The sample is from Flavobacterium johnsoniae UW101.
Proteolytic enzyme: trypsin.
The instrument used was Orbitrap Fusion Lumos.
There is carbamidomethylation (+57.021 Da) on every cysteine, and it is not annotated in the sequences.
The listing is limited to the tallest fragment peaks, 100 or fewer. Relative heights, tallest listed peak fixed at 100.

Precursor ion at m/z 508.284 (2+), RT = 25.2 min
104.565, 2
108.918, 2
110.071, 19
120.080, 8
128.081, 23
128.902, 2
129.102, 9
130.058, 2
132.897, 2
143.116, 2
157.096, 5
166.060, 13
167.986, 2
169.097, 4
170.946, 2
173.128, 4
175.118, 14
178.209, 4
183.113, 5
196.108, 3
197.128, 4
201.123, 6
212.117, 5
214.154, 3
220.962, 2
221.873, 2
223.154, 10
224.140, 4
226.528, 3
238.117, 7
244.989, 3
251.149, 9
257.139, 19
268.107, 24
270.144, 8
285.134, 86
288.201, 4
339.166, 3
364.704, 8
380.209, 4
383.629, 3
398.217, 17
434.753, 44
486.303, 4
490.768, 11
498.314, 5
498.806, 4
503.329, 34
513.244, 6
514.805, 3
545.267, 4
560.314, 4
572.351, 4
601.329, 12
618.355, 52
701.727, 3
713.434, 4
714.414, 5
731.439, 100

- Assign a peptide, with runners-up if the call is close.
  - FHLN[Deamidated]SKLR (almost certain)

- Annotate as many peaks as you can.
  110.071 -> H immonium, 120.080 -> F immonium, 175.118 -> y1, 223.154 -> HL-CO internal, 251.149 -> HL internal, 257.139 -> a2, 285.134 -> b2, 288.201 -> y2, 380.209 -> b3-H2O, 398.217 -> b3, 434.753 -> y7^2, 486.303 -> y4-NH3, 503.329 -> y4, 513.244 -> b4, 601.329 -> y5-NH3, 618.355 -> y5, 713.434 -> y6-H2O, 714.414 -> y6-NH3, 731.439 -> y6

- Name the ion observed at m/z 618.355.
  m/z 618.355 is labelled y5, which refers to the last 5 residues (NSKLR), charge 1+.

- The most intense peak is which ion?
  At m/z 731.439 the ion is y6, which denotes the last 6 residues (LNSKLR), charge 1+.